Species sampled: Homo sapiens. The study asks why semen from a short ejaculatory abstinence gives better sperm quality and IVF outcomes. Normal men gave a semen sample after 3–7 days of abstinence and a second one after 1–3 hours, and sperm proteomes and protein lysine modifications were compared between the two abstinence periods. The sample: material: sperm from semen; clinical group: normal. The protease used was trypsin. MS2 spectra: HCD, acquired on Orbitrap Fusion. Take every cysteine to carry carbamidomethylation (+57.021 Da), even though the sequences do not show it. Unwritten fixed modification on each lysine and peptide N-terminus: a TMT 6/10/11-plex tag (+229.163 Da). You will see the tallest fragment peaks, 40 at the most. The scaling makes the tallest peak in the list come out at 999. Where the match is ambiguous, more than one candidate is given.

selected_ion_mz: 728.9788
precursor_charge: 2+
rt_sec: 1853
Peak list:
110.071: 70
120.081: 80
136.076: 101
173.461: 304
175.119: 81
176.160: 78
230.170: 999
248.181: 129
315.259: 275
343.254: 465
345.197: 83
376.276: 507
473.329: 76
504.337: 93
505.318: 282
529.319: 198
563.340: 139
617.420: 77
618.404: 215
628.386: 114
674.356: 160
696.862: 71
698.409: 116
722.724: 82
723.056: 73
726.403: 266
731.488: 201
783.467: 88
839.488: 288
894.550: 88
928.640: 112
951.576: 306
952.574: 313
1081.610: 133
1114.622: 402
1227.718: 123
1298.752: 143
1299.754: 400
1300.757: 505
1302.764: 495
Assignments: [(376.276, "y1 +K"), (504.337, "y2 +Q"), (617.420, "y3 +L"), (928.640, "y6 +VVL"), (343.254, "b1 +I"), (529.319, "b3 +AD"), (628.386, "b4 +V"), (315.259, "a1"), (230.170, "whole tag")]
Rank 1: IADVVLLQK
Estimated probability: 0.99
Modified residues: only the fixed ones
Formula: C62[13C]8H123N13[15N]2O17
Error: +0.0 ppm
Intensity explained: 33%
Organism: Homo sapiens
Precursor neutral mass: 1455.943 Da
Likely also present: LYGYLIEK, charge 2, m/z 728.94; its peaks: y2 505.318, b3 563.340, y3 618.404, b4 726.403, y4 731.488, b5 839.488, y5 894.550, y6 951.576, b6 952.574, b7 1081.610